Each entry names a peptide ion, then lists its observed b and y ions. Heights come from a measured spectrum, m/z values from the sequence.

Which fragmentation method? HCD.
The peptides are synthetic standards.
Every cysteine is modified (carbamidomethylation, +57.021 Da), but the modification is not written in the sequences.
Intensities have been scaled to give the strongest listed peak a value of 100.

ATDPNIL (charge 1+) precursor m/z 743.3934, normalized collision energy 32
173.092: 6.0% (b2)
245.186: 9.0% (y2)
288.119: 11.0% (b3)
359.229: 5.0% (y3)
385.172: 11.0% (b4)
456.282: 100.0% (y4)
499.215: 53.0% (b5)
571.309: 7.0% (y5)
612.299: 87.0% (b6)

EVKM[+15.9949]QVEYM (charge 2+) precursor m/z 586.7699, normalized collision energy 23
150.058: 45.0% (y1)
229.118: 10.0% (b2)
313.122: 100.0% (y2)
366.191: 2.5% (b6²⁺)
430.713: 12.5% (b7²⁺)
442.164: 12.5% (y3)
472.714: 2.5% (y7²⁺)
512.244: 20.0% (b8²⁺)
541.233: 2.5% (y4)
632.307: 20.0% (b5)
731.376: 20.0% (b6)
816.327: 2.5% (y6)
860.418: 47.5% (b7)
944.422: 20.0% (y7)
1023.482: 15.0% (b8)

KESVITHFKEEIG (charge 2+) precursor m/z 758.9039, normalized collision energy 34
189.123: 40.0% (y2)
258.145: 62.5% (b2)
345.177: 17.5% (b3)
444.245: 25.0% (b4)
471.756: 5.0% (b8²⁺)
535.803: 22.5% (b9²⁺)
557.329: 25.0% (b5)
575.304: 50.0% (y5)
586.819: 7.5% (y10²⁺)
600.325: 35.0% (b10²⁺)
658.377: 17.5% (b6)
664.846: 100.0% (b11²⁺)
694.856: 5.0% (y12²⁺)
721.388: 40.0% (b12²⁺)
722.372: 32.5% (y6)
795.436: 50.0% (b7)
859.431: 37.5% (y7)
942.504: 60.0% (b8)
960.479: 37.5% (y8)
1070.599: 20.0% (b9)
1073.563: 22.5% (y9)
1172.631: 10.0% (y10)
1199.642: 10.0% (b10)
1259.663: 25.0% (y11)
1328.684: 17.5% (b11)
1388.706: 12.5% (y12)

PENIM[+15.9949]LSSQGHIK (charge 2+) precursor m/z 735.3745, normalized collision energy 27
147.113: 8.0% (y1)
227.103: 42.0% (b2)
260.197: 14.0% (y2)
341.146: 66.0% (b3)
454.230: 42.0% (b4)
601.265: 32.0% (b5)
605.780: 62.0% (b11²⁺)
622.327: 52.0% (y11²⁺)
662.322: 40.0% (b12²⁺)
669.368: 33.0% (y6)
686.848: 30.0% (y12²⁺)
714.349: 14.0% (b6)
756.400: 82.0% (y7)
869.484: 79.0% (y8)
1016.519: 100.0% (y9)
1129.603: 35.0% (y10)
1243.646: 34.0% (y11)

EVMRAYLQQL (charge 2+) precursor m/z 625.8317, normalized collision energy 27
132.102: 23.4% (y1)
229.118: 10.6% (b2)
260.160: 33.0% (y2)
388.219: 7.4% (y3)
496.255: 14.9% (b8²⁺)
516.260: 7.4% (b4)
560.284: 19.2% (b9²⁺)
587.297: 7.4% (b5)
750.360: 37.2% (b6)
863.444: 71.3% (b7)
991.503: 100.0% (b8)
1022.545: 11.7% (y8)
1119.562: 11.7% (b9)
1121.614: 12.8% (y9)